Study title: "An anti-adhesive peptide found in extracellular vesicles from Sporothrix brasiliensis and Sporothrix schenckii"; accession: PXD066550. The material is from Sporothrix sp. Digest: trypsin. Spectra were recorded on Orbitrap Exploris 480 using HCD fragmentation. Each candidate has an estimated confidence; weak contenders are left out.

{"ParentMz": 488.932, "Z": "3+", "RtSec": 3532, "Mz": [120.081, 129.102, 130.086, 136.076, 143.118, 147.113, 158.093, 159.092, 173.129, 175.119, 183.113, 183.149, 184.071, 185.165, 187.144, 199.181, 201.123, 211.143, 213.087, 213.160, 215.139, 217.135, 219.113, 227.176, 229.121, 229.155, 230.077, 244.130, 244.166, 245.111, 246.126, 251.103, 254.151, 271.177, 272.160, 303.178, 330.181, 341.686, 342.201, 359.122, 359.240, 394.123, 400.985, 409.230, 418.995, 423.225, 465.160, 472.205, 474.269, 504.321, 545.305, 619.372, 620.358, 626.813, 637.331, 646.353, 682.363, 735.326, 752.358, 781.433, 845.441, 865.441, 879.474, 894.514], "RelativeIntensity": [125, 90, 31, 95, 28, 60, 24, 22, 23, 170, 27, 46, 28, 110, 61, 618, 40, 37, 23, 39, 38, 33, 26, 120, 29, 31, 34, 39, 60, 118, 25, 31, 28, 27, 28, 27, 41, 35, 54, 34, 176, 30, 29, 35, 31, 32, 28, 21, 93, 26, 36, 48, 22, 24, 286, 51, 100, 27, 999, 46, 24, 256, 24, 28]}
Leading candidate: VLNDELVHLEQR
Estimated confidence: 99%
Elemental formula: C63H105N19O21
Matched intensity: 18%
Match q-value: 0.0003
From protein: Structural maintenance of chromosomes protein (SMC1, A0ABP0AYS4)
Protein positions: 745-756
Observed mass: 1463.774 Da
Peak labels: 175.119 = y1; 303.178 = y2; 545.305 = y4; 682.363 = y5; 341.686 = y5++; 781.433 = y6; 894.514 = y7; 626.813 = y10++; 213.160 = b2; 158.093 = y1-NH3; 637.331 = b11-NH3++; 185.165 = a2